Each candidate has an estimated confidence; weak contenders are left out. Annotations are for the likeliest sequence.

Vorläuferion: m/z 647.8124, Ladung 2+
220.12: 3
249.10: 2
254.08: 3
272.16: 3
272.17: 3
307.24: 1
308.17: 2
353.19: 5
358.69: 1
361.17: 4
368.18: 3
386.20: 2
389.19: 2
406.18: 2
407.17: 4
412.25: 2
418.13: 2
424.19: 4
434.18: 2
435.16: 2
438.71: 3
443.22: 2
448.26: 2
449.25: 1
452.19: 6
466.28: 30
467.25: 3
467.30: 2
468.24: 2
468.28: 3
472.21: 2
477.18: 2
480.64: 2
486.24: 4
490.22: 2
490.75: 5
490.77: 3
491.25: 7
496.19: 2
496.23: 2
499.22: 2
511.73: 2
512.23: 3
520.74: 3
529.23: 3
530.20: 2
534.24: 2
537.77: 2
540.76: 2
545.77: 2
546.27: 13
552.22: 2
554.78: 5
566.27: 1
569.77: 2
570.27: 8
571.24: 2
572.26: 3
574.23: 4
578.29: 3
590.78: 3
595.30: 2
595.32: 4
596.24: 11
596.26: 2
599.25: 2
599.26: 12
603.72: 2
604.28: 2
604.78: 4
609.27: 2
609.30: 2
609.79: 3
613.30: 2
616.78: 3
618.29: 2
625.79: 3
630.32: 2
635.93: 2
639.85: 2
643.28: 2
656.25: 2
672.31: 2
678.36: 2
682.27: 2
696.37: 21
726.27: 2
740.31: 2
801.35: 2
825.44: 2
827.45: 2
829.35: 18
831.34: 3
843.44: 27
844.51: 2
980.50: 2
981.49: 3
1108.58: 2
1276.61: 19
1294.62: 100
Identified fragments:
272.17,y2
466.28,y4
595.32,y5
696.37,y6
843.44,y7
980.50,y8
490.75,y8^2
554.78,y9^2
452.19,b4
599.26,b5
829.35,b7
512.23,b9^2
449.25,y4-NH3
578.29,y5-NH3
678.36,y6-H2O
825.44,y7-H2O
545.77,y9-H2O^2
546.27,y9-NH3^2
434.18,b4-H2O
435.16,b4-NH3
406.18,b7-H2O^2
1294.62,parent
Best hit: ADQHFTEPPPR
How sure: confident, 99%
Chemical formula: C57H83N17O18 | Calculated mass: 1293.6102 Da | Share of listed intensity explained: 55% | Backbone bonds with an ion: 7 of 10 | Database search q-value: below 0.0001 | Taxon: Caulobacter vibrioides | Precursor neutral mass: 1293.610 Da | Stretches of unproven order: A1-D2, P10-R11

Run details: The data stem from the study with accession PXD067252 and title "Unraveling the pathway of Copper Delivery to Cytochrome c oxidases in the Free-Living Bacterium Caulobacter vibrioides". Sample from Caulobacter vibrioides NA1000. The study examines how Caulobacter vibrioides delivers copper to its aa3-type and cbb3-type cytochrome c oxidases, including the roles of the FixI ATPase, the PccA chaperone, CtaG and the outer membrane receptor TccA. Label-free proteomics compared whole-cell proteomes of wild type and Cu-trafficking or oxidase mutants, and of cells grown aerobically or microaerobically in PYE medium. Conditions of this sample: strain: NA1000; material: whole cells. Digested with trypsin. The data come from timsTOF Pro.